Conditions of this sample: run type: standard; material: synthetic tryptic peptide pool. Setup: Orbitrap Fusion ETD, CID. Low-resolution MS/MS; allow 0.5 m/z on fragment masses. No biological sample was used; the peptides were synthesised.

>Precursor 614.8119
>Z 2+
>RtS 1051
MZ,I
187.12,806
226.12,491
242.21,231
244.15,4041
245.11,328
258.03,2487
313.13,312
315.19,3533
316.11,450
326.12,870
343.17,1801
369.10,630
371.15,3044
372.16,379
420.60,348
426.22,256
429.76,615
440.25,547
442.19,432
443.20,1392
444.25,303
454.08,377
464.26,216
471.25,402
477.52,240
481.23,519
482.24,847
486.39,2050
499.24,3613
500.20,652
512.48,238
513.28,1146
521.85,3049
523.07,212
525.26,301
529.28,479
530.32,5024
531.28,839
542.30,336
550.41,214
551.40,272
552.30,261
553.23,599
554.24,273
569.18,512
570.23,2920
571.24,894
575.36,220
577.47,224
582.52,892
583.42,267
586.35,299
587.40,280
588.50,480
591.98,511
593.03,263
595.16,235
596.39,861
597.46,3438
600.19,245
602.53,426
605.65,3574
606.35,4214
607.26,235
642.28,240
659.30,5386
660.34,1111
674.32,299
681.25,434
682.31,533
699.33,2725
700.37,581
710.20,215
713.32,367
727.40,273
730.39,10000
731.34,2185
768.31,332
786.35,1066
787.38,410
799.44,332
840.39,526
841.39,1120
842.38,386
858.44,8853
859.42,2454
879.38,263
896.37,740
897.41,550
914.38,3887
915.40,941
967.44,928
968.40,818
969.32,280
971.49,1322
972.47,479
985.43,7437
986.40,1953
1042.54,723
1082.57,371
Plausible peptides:
#1 GEALQAESQAPK	firm
Molecular formula: C51H85N15O20; Monoisotopic mass: 1227.6095 Da; Share of listed intensity explained: 81%; Bond coverage: 10 of 11; Neutral mass: 1227.609 Da; Order not fixed by the main ion series: G1-E2
Explained peaks: {"y7": 730.39, "y8": 858.44, "b10": 985.43, "y6": 659.30, "y5": 530.32, "y2": 244.15, "b9": 914.38, "b5": 499.24, "precursor-H2O²⁺": 605.65, "y3": 315.19, "y10²⁺": 521.85, "b4": 371.15, "b6": 570.23, "b7": 699.33, "b3": 258.03, "y8 isotope": 859.42, "y7 isotope": 731.34, "y9²⁺": 486.39, "b10 isotope": 986.40, "a4": 343.17, "y4": 443.20, "y9": 971.49, "y5-NH3": 513.28, "y8-NH3": 841.39, "y6 isotope": 660.34, "b8": 786.35, "b9 isotope": 915.40, "b10-H2O": 967.44, "b6 isotope": 571.24, "b5-NH3": 482.24, "y5 isotope": 531.28, "b2": 187.12, "b9-H2O": 896.37, "y10": 1042.54, "b5 isotope": 500.20, "b6-NH3": 553.23, "b7 isotope": 700.37, "b7-NH3": 682.31, "y8-H2O": 840.39, "b5-H2O": 481.23, "y2-H2O": 226.12, "y9 isotope": 972.47, "b7-H2O": 681.25, "b8 isotope": 787.38, "a5": 471.25, "y8-NH3 isotope": 842.38, "b4 isotope": 372.16, "b11": 1082.57, "y7-NH3": 713.32, "a6": 542.30, "b8-H2O": 768.31, "y4 isotope": 444.25, "b6-NH3 isotope": 554.24, "y4-NH3": 426.22, "y6-NH3": 642.28}